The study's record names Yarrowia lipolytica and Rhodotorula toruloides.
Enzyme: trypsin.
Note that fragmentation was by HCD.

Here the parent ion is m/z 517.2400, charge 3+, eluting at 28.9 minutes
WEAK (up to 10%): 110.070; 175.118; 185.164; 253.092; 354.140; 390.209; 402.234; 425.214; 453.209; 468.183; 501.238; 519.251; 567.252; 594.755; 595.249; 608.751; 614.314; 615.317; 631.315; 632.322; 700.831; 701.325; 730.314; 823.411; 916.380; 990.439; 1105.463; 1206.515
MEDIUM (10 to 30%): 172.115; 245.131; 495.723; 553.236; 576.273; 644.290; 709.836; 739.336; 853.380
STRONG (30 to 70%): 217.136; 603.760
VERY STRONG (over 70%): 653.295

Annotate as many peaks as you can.
653.295: y12^2+, 217.136: a2, 603.760: y11^2+, 709.836: y13^2+, 495.723: y9^2+, 853.380: y8, 245.131: b2, 576.273: y6, 739.336: y7, 553.236: y10^2+, 644.290: y12-H2O^2+, 390.209: y4, 594.755: y11-H2O^2+, 1105.463: y10, 990.439: y9, 595.249: y11-NH3^2+, 110.070: imm H, 519.251: y5, 453.209: int VTDH, 701.325: y13-NH3^2+, 501.238: y5-H2O, 175.118: y1, 700.831: y13-H2O^2+, 1206.515: y11, 354.140: int TDH, 253.092: int DH, 468.183: int TDHN

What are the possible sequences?
MIVTDHNYGEGSAR (confident)

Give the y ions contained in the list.
y1, y4, y5, y6, y7, y8, y9, y10, y11, y12 and y13.

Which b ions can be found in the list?
b2.

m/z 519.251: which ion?
m/z 519.251 is identified as y5, representing the last 5 residues (EGSAR), charge 1+.